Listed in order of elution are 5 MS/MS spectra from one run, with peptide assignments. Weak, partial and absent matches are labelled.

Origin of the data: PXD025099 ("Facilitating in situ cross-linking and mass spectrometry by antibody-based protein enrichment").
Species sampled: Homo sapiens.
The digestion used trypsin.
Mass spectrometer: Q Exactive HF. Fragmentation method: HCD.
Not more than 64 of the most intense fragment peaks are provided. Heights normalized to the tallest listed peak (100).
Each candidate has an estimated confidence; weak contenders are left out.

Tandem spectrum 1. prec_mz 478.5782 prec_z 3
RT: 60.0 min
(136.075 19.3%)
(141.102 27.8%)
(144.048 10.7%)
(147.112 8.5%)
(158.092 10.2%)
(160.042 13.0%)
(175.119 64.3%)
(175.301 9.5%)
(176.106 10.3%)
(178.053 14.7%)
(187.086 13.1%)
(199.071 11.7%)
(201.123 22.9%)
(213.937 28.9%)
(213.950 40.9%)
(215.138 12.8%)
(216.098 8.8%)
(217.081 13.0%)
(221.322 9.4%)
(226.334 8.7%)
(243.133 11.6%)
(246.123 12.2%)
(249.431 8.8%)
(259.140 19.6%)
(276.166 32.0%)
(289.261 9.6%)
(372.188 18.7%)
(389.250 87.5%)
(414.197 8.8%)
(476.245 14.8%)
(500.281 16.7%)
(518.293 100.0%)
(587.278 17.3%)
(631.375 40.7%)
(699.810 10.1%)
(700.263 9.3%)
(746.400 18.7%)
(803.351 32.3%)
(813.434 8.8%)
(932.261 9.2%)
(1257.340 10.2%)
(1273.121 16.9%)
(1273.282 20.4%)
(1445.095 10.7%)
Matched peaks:
175.119 y1+
276.166 y2+
389.250 y3+
518.293 y4+
631.375 y5+
746.400 y6+
372.188 b3+
587.278 b5+
803.351 b7+
158.092 y1-NH3+
259.140 y2-NH3+
500.281 y4-H2O+
199.071 int(ES-H2O)
215.138 int(IT)
216.098 int(SQ)
217.081 int(ES)
243.133 int(IE)
Top hit: [Carbamidomethyl]-KGESQTDIEITR
Match probability: 0.70

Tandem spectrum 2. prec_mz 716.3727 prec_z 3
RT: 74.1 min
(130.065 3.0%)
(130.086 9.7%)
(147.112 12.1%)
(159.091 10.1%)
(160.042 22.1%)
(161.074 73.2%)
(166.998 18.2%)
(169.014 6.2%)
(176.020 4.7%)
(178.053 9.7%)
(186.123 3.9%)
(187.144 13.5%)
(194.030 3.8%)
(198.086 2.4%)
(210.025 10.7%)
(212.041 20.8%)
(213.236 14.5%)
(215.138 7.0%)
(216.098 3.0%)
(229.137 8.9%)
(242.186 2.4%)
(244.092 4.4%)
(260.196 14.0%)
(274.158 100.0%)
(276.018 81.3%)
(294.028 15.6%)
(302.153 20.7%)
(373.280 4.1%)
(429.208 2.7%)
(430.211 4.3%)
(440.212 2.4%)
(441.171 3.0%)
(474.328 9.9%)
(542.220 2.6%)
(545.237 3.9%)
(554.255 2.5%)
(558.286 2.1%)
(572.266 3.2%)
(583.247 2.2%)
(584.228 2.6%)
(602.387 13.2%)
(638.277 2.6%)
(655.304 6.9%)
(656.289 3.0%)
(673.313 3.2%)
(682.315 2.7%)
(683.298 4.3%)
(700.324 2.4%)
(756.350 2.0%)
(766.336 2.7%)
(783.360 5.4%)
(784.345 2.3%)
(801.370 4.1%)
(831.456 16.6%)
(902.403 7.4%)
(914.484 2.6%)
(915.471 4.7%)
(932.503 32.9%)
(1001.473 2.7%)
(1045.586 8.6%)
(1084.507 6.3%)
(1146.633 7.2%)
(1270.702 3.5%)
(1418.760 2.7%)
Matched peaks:
147.112 y1+
260.196 y2+
373.280 y3+
187.144 y3++
474.328 y4+
602.387 y6+
831.456 y8+
932.503 y9+
1045.586 y10+
1146.633 y11+
302.153 b2+
430.211 b3+
545.237 b4+
902.403 b8+
1001.473 b9+
130.086 y1-NH3+
242.186 y2-H2O+
914.484 y9-H2O+
915.471 y9-NH3+
1084.507 b10-H2O+
161.074 a1+
274.158 a2+
186.123 int(GK)
198.086 int(TN-H2O)
215.138 int(TI)
216.098 int(TN)
244.092 int(QD)
429.208 int(QDGK)
Top hit: [Carbamidomethyl]-MIQDGKGDVTITNDGATILK
Match probability: 0.75

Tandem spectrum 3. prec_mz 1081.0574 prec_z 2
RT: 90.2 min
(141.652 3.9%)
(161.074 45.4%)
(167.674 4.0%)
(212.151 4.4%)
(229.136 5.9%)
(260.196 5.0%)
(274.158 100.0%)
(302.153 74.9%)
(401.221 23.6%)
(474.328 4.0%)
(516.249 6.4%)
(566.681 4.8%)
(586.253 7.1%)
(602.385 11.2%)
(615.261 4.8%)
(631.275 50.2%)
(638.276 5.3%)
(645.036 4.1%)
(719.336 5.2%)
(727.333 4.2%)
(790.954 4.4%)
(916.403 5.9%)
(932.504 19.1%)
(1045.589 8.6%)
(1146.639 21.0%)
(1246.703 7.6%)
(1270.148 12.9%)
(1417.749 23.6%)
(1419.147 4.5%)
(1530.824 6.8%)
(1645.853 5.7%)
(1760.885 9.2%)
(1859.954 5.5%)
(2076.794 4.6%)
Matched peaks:
260.196 y2+
474.328 y4+
602.385 y6+
932.504 y9+
1045.589 y10+
1146.639 y11+
1417.749 y14+
1530.824 y15+
1645.853 y16+
1760.885 y17+
1859.954 y18+
302.153 b2+
401.221 b3+
516.249 b4+
631.275 b5+
916.403 b8+
161.074 a1+
274.158 a2+
Top hit: [Carbamidomethyl]-MLVDDIGDVTITNDGATILK
Match probability: 0.75

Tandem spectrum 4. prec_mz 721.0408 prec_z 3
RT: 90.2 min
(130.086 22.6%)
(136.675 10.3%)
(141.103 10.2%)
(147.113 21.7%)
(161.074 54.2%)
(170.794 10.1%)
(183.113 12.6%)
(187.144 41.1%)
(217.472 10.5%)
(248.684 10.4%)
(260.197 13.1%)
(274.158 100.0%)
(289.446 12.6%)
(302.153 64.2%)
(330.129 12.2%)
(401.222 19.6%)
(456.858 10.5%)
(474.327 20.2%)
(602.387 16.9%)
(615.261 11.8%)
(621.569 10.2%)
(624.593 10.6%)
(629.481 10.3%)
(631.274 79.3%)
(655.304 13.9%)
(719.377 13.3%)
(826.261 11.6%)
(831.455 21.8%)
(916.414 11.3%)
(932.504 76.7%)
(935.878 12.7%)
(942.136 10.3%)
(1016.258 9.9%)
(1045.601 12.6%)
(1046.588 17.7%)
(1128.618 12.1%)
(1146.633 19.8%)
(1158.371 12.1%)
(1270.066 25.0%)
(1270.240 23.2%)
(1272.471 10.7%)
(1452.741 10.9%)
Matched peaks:
147.113 y1+
260.197 y2+
187.144 y3++
474.327 y4+
602.387 y6+
831.455 y8+
932.504 y9+
1146.633 y11+
302.153 b2+
401.222 b3+
631.274 b5+
916.414 b8+
130.086 y1-NH3+
1128.618 y11-H2O+
161.074 a1+
274.158 a2+
330.129 int(VDD)
Top hit: [Carbamidomethyl]-MLVDDIGDVTITNDGATILK
Match probability: 0.75

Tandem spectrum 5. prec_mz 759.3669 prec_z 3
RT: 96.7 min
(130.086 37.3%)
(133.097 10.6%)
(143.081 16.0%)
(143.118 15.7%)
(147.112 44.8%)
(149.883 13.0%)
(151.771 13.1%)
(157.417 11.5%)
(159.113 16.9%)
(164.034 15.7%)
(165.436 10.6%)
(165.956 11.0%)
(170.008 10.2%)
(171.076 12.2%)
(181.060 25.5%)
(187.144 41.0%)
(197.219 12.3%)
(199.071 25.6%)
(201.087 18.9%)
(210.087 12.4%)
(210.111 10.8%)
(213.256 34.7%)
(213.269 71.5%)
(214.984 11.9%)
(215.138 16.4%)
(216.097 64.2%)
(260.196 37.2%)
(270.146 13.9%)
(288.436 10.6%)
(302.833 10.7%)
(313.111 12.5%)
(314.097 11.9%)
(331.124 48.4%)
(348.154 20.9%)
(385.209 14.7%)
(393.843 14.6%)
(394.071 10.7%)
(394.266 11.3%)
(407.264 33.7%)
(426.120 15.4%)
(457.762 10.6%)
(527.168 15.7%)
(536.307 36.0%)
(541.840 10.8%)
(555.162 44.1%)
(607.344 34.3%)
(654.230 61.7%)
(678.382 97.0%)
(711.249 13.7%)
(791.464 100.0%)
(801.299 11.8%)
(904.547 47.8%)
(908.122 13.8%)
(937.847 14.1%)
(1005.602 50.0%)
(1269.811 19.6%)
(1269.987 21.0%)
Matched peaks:
147.112 y1+
260.196 y2+
407.264 y3+
536.307 y4+
607.344 y5+
678.382 y6+
791.464 y7+
904.547 y8+
1005.602 y9+
216.097 b2+
331.124 b3+
555.162 b5+
654.230 b6+
711.249 b7+
130.086 y1-NH3+
199.071 b2-NH3+
313.111 b3-H2O+
314.097 b3-NH3+
527.168 a5+
143.081 int(AA)
187.144 int(TL-CO)
201.087 int(AE)
215.138 int(TL)
348.154 int(AEF)
385.209 int(LAAE)
Top hit: SQDAEVGDGTTSVTLLAAEFLK with an aluminium ion in place of three protons (+23.958 Da); the site is not settled
Match probability: 0.90